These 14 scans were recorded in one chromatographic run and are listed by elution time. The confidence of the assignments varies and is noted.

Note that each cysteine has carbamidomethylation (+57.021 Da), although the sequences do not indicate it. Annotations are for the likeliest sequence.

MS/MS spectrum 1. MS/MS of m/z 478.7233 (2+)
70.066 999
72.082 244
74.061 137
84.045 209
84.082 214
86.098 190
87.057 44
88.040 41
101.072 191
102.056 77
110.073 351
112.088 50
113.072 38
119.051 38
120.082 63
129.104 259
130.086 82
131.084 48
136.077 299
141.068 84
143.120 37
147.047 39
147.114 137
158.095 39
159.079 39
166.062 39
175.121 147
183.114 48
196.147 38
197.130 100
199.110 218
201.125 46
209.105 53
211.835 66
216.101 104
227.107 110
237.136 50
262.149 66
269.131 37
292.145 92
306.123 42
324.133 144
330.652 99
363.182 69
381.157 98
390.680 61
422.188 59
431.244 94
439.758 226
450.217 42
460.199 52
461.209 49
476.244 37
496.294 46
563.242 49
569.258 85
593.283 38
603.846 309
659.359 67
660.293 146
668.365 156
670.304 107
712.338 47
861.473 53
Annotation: y1 +R = 175.121; y3 +CS = 422.188; y4 +F = 569.258; y5 +T = 670.304; y7²⁺ +TQ = 450.217; b2 +GT = 159.079; y1-NH3 = 158.095; y6-H2O²⁺ = 390.680; b2-H2O = 141.068; b3-H2O = 269.131; a2 = 131.084; immonium T = 74.061; immonium Q-NH3 = 84.045; immonium Q = 101.072; immonium R-NH3 = 112.088; immonium F = 120.082
Top hit: GTQTFCSR
Estimated probability: 90%
Explained intensity: 19%
Taxon: Homo sapiens

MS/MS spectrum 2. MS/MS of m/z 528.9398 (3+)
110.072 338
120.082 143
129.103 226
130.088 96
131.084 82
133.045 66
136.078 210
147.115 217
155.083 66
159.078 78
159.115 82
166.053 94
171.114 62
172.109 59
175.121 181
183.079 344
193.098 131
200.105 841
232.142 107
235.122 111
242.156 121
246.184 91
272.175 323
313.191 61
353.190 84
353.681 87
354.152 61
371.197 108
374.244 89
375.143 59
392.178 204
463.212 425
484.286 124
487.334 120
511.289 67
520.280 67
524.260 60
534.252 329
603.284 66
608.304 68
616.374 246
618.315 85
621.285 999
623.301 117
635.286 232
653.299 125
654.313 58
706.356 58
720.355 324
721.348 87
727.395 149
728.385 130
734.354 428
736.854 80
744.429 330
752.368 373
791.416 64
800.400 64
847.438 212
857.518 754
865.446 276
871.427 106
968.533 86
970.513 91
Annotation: y1 +R = 175.121; y2 +G = 232.142; y3 +C = 392.178; y4 +A = 463.212; y5 +A = 534.252; y6 +S = 621.285; y7 +V = 720.355; y14²⁺ = 728.385; b5 = 524.260; b6 +E = 653.299; b7 +V = 752.368; b8 +I = 865.446; y3-NH3 = 375.143; y6-H2O = 603.284; b6-H2O = 635.286; b7-H2O = 734.354; b8-H2O = 847.438; a2 = 159.078; int. GL = 171.114; immonium H = 110.072; immonium C(cam) = 133.045
Top hit: EGLSHEVIVSAACGR
Estimated probability: 99%
Explained intensity: 44%
Taxon: Homo sapiens

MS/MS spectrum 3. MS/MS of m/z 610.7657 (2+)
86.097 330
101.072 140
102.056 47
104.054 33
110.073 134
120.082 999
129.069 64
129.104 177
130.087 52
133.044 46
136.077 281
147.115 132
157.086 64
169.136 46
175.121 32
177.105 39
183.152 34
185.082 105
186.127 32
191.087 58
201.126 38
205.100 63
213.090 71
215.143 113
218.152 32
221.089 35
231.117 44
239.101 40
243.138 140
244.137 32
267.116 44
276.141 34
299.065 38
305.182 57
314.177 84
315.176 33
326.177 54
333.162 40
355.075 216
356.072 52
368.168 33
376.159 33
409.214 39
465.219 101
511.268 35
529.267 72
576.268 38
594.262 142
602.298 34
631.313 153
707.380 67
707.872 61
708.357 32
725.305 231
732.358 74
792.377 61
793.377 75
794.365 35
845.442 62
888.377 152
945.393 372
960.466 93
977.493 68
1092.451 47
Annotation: y1 +K = 147.115; y2 +A = 218.152; y3 +S = 305.182; y4 +C = 465.219; y5 +E = 594.262; y6 +M = 725.305; y7 +Y = 888.377; y8 +G = 945.393; y9 +F = 1092.451; b2 +GA = 129.069; b3 +F = 276.141; b4 +G = 333.162; y1-H2O = 129.104; y1-NH3 = 130.087; y2-NH3 = 201.126; a2 = 101.072; int. FG-CO = 177.105; int. FG = 205.100; int. FGY = 368.168; immonium E = 102.056; immonium M = 104.054; immonium F = 120.082; immonium C(cam) = 133.044; immonium Y = 136.077
Top hit: GAFGYMECSAK
Estimated probability: 99%
Explained intensity: 54%
Taxon: Homo sapiens

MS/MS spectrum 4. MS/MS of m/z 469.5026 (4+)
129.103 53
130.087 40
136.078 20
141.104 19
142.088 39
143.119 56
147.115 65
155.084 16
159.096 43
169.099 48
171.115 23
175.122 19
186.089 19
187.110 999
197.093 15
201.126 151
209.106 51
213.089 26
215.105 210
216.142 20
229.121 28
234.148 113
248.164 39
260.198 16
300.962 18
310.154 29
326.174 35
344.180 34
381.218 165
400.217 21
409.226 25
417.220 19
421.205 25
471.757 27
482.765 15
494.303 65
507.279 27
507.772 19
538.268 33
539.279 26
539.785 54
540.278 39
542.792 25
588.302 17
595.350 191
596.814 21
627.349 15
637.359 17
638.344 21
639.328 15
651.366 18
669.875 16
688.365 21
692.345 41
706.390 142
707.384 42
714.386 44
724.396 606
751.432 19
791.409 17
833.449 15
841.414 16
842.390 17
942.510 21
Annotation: y1 +K = 147.115; y2 +T = 248.164; y5 +HIE = 627.349; y6 +S = 714.386; y8²⁺ +DL = 471.757; y10²⁺ +AA = 542.792; b2 +DI = 229.121; b5 +AHT = 538.268; b7 +PG = 692.345; b8 +V = 791.409; y1-H2O = 129.103; y1-NH3 = 130.087; a2 = 201.126
Top hit: DIAHTPGVAADLSHIETK
Estimated probability: 90%
Explained intensity: 14%
Taxon: Homo sapiens

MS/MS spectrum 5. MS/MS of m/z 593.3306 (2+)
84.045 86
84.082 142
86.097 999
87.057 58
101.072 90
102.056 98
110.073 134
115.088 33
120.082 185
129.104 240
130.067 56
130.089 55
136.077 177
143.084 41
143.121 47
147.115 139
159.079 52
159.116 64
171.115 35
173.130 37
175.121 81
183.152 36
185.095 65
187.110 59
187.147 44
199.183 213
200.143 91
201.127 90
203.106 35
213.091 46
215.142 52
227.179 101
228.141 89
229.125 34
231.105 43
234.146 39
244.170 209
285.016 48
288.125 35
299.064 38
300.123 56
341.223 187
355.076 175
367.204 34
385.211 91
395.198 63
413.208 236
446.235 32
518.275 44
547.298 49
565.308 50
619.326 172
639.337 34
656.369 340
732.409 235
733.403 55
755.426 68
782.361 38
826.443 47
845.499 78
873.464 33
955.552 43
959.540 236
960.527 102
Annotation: y1 +K = 147.115; y2 +P = 244.170; y4 +SD = 446.235; y6 +PL = 656.369; y7 +V = 755.426; y9 +SL = 955.552; b2 +ET = 231.105; y1-H2O = 129.104; y1-NH3 = 130.089; y6-NH3 = 639.337; b2-H2O = 213.091; b3-H2O = 300.123; b4-H2O = 413.208; a1 = 102.056; a2 = 203.106; immonium E-H2O = 84.045; immonium K-NH3 = 84.082; immonium L/I = 86.097
Top hit: ETSLVPLSDPK
Estimated probability: 99%
Explained intensity: 43%
Taxon: Homo sapiens

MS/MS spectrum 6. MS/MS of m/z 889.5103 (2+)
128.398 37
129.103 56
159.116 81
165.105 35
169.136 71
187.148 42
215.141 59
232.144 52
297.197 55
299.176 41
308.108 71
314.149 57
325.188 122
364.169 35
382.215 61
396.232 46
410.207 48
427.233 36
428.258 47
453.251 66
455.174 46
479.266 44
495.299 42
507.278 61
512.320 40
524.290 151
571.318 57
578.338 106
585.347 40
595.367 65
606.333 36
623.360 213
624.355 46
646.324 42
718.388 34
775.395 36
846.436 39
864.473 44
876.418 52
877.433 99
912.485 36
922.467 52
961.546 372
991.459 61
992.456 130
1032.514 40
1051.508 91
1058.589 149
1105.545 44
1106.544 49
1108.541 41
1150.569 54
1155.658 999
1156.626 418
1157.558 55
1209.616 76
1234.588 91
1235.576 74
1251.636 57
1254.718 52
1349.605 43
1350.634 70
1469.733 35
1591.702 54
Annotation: y5 = 571.318; y8 +PPV = 864.473; y9 +P = 961.546; y10 +P = 1058.589; y11 +P = 1155.658; y11²⁺ = 578.338; y12 +V = 1254.718; b4 = 325.188; b5 +Q = 453.251; b6 +A = 524.290; b7 +V = 623.360; y1-H2O = 129.103; b7-NH3 = 606.333; a4 = 297.197; a7 = 595.367; int. VQA = 299.176; int. GPVQ = 382.215; int. PVQA = 396.232; int. PVQAV = 495.299; int. PPPPPV = 585.347
Top hit: AGPVQAVPPPPPVPTEPK
Estimated probability: 90%
Explained intensity: 50%
Taxon: Homo sapiens

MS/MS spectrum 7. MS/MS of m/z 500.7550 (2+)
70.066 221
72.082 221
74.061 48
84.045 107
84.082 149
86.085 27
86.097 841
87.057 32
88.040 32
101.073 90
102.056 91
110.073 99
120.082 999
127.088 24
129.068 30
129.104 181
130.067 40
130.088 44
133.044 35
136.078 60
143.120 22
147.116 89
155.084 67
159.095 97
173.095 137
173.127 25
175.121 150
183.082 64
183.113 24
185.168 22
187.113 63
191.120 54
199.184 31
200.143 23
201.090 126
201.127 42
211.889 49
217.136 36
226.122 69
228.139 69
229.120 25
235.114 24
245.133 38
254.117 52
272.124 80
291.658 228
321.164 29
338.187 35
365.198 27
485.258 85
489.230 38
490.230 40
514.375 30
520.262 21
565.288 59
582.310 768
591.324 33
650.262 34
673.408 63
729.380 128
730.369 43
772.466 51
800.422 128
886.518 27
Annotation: y1 +R = 175.121; y2 +Y = 338.187; y3 +F = 485.258; y4 +P = 582.310; y4²⁺ = 291.658; y5 +F = 729.380; y5²⁺ = 365.198; y6 +A = 800.422; b2 +EA = 201.090; b3 +A = 272.124; y2-NH3 = 321.164; y4-NH3 = 565.288; b2-H2O = 183.082; b3-H2O = 254.117; a1 = 102.056; a2 = 173.095; int. FP-CO = 217.136; int. FP = 245.133; immonium P = 70.066; immonium E-H2O = 84.045; immonium F = 120.082; immonium Y = 136.078
Top hit: EAAFPFYR
Estimated probability: 99%
Explained intensity: 54%
Taxon: Homo sapiens

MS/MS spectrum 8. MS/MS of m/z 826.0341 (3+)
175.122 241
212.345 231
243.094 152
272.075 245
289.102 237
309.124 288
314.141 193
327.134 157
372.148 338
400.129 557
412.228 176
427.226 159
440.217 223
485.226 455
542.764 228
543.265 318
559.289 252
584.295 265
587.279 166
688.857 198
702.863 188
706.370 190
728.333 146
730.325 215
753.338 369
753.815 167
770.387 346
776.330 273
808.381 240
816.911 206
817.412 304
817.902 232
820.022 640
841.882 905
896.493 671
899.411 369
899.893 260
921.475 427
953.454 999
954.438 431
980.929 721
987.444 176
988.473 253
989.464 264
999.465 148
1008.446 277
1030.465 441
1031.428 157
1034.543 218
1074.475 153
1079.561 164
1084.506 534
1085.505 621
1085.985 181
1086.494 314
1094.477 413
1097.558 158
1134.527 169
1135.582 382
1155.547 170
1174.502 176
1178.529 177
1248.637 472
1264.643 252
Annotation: y1 +R = 175.122; y6 = 728.333; y8 +PQ = 953.454; y14²⁺ = 841.882; y15²⁺ +D = 899.411; y16²⁺ +Y = 980.929; y17²⁺ +V = 1030.465; y18²⁺ +Q = 1094.477; y19²⁺ +C = 1174.502; b2 +QC = 289.102; b9 = 1178.529; y18-H2O²⁺ = 1085.505; y18-NH3²⁺ = 1085.985; b2-NH3 = 272.075; b3-NH3 = 400.129; b12-NH3²⁺ = 753.815; precursor-H2O³⁺ = 820.022; y18-NH3²⁺+i = 1086.494
Top hit: QCQVYDMRPETDPQSMFGMR
Estimated probability: 90%
Explained intensity: 38%
Taxon: Homo sapiens

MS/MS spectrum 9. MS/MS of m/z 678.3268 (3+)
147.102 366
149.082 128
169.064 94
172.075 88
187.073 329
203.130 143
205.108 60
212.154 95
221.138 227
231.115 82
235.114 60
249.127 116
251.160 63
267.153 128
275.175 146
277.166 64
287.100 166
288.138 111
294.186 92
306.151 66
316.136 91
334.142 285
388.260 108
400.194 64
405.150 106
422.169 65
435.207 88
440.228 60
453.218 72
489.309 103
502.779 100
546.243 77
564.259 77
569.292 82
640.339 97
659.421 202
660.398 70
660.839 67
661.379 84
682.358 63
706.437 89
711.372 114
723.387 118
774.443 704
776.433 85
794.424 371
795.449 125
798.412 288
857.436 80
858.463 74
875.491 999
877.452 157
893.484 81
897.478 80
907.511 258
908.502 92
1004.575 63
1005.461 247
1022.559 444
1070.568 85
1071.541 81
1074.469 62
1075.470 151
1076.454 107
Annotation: y5 = 569.292; y6 +A = 640.339; y7 +A = 711.372; y8 +S = 798.412; y9 +V = 897.478; b9 = 1005.461; y9-H2O²⁺ = 440.228
Top hit: MPLISSTCDMVSAAYASTK
Estimated probability: 80%

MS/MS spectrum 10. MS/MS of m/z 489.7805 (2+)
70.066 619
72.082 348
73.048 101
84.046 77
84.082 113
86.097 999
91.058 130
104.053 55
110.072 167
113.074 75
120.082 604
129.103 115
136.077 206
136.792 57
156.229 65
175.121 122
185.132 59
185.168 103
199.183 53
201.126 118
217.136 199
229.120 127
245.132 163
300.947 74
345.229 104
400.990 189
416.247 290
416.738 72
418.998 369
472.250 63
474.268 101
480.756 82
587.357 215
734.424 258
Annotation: y1 +R = 175.121; y3 +GL = 345.229; y4 +E = 474.268; y5 +L = 587.357; y6 +F = 734.424; y7²⁺ +P = 416.247; b2 +FP = 245.132; y4-NH3²⁺ = 229.120; a2 = 217.136; immonium P = 70.066; immonium E-H2O = 84.046; immonium L/I = 86.097; immonium F = 120.082
Top hit: FPFLEGLR
Estimated probability: 99%
Explained intensity: 60%

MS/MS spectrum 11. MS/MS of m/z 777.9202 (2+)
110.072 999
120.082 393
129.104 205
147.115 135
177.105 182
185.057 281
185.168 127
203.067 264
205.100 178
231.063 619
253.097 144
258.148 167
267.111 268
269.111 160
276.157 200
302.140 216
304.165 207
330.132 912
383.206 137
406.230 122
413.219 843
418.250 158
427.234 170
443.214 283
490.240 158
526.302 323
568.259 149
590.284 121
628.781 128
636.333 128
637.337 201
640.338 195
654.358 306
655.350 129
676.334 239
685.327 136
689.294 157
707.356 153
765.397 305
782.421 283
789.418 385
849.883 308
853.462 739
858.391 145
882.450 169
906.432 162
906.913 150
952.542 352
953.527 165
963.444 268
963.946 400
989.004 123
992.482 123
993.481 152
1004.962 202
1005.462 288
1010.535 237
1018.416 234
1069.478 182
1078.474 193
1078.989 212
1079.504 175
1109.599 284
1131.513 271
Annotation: y1 +K = 147.115; y6 = 640.338; y9 +QEI = 1010.535; y10 +V = 1109.599; b2 +GF = 205.100; y1-H2O = 129.104; a2 = 177.105; immonium F = 120.082
Top hit: GFAGLVQEISFGTTK
Estimated probability: 75%

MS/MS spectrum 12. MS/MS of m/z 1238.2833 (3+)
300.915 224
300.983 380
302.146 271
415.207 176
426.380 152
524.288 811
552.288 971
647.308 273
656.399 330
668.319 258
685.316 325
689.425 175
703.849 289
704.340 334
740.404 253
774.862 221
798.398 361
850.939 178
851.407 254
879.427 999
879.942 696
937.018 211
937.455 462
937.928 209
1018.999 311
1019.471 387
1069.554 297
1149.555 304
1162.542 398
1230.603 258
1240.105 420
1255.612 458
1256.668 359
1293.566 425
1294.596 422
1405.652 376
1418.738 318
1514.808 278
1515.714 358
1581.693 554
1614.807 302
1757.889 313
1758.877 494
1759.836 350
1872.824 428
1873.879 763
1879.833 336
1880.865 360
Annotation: y6 = 689.425; y12 = 1515.714; y13 +V = 1614.807; y14²⁺ +S = 851.407; y15 +G = 1758.877; y15²⁺ = 879.942; b5 = 552.288; b8 +PTE = 879.427; b10 +PW = 1162.542; b11²⁺ +M = 647.308; b12²⁺ +L = 703.849; a5 = 524.288
Top hit: SVDLHPTEPWMLASLYNGSVCVWN[Deamidated]HETQTLVK
Estimated probability: 60%
Alternative assignments: SVDLHPTEPWMLASLYN[Deamidated]GSVCVWNHETQTLVK (confidence 20%)
The peaks do not settle the modification site.

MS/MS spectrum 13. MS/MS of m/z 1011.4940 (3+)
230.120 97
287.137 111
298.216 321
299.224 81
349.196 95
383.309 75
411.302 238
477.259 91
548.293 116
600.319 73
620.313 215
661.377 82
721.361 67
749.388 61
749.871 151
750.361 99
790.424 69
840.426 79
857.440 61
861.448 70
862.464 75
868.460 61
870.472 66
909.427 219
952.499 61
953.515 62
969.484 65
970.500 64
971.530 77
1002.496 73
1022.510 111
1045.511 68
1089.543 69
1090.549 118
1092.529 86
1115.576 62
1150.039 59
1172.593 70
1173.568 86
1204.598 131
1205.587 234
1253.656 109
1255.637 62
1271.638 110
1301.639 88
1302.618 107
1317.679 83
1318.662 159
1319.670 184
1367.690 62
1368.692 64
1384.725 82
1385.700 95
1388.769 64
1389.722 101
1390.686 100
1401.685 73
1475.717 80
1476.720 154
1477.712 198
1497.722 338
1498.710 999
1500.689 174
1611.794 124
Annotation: y6 = 620.313; y7 +T = 721.361; y9 +GM = 909.427; y10 +L = 1022.510; y12-H2O = 1204.598; y12-NH3 = 1205.587; y14-H2O²⁺ = 749.871; y14-NH3²⁺ = 750.361; b14-H2O = 1498.710
Top hit: GVFHGIEN[Deamidated]FINEASYMSILGMTPGFGDK
Estimated probability: 20%
Alternative assignments: GVFHGIENFIN[Deamidated]EASYMSILGMTPGFGDK (confidence 20%); GVFHGIENFINEASYMSILGMTPGFGDK isolated at M+1 (confidence 15%)

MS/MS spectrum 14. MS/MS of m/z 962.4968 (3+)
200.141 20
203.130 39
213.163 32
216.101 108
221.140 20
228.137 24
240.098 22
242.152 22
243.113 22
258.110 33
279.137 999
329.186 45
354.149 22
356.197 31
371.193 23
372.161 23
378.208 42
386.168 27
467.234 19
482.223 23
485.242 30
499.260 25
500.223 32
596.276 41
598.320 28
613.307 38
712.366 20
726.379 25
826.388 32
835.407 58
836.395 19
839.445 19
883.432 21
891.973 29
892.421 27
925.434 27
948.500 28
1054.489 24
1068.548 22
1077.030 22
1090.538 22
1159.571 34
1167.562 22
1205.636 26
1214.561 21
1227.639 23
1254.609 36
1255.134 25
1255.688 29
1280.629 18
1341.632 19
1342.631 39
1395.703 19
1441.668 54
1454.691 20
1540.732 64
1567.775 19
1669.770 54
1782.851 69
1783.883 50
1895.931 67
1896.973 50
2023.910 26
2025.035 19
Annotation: y2 +PY = 279.137; y3 +V = 378.208; b2 +TN = 216.101; b3 +L = 329.186; b11 = 1214.561; b12 +Q = 1342.631; b13 +V = 1441.668; b14 +V = 1540.732; b15 +E = 1669.770; b15²⁺ = 835.407; b16 +L = 1782.851; b17 +L = 1895.931; b17²⁺ = 948.500; b19²⁺ +QE = 1077.030; b22²⁺ +QNI = 1254.609; b5-H2O = 499.260; b6-H2O = 598.320; b15-H2O²⁺ = 826.388; b16-NH3²⁺ = 883.432; int. NL-CO = 200.141; int. IV = 213.163; int. NL = 228.137; int. QE-H2O = 240.098; int. LQ = 242.152; int. QE = 258.110; int. QNI = 356.197; int. LQE = 371.193; int. QEQ = 386.168
Top hit: TNLSTVSDCVHQVVELLQEQNIVPY
Estimated probability: 99%
Explained intensity: 68%
Taxon: Homo sapiens

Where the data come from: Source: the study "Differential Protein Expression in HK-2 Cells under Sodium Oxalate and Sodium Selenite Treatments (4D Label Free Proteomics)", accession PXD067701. Sample organism: Homo sapiens. Conditions of this sample: strain: HK-2; material: cells; treatment: sodium oxalate. The proteins had been digested by trypsin. Run on Q Exactive, fragmented with HCD.